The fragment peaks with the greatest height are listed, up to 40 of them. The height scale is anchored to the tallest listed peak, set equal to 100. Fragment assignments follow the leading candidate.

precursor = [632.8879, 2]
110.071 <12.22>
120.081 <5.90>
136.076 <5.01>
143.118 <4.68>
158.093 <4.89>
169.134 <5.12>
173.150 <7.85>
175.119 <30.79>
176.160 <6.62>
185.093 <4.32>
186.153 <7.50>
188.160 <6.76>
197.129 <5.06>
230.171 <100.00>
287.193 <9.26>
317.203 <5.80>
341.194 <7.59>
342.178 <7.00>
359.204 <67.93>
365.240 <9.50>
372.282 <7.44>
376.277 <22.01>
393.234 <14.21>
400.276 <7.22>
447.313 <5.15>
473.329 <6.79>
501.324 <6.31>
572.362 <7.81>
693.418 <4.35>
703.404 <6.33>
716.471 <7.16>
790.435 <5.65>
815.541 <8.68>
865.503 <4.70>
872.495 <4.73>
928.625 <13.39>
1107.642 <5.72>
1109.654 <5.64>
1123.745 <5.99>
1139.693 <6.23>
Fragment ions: y1 376.28 | y4 693.42 | y6 865.50 | b1 287.19 | b2 400.28 | b3 501.32 | b4 572.36 | b5 703.40 | b6 790.44 | a2 372.28 | a3 473.33 | whole tag 230.17
Candidates:
1. [TMT6plex]-GITAMSVK[TMT6plex]	99%
Mods: a TMT 6/10/11-plex tag on the N-terminus and a TMT 6/10/11-plex tag on K8; Molecular formula: C50[13C]8H103N11[15N]2O15S; Monoisotopic mass: 1263.7626 Da; Precursor mass error: -1.1 ppm; Cleavages seen: 7 of 7; Measured neutral mass: 1263.761 Da

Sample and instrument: The analysed material came from Homo sapiens. Sample details: strain: iPSC line with NKX2-1 GFP and SFTPC tdTomato reporters; material: iPSC-derived alveolar epithelial type 2 cells; genotype: doxycycline-inducible KRAS G12D in AAVS1; extract: whole proteome; tmt mix: doxycycline vs vehicle. The enzyme used for digestion was trypsin. The measurements were made on Q Exactive HF-X. Charge deconvolution was applied to those fragments whose charge was readable.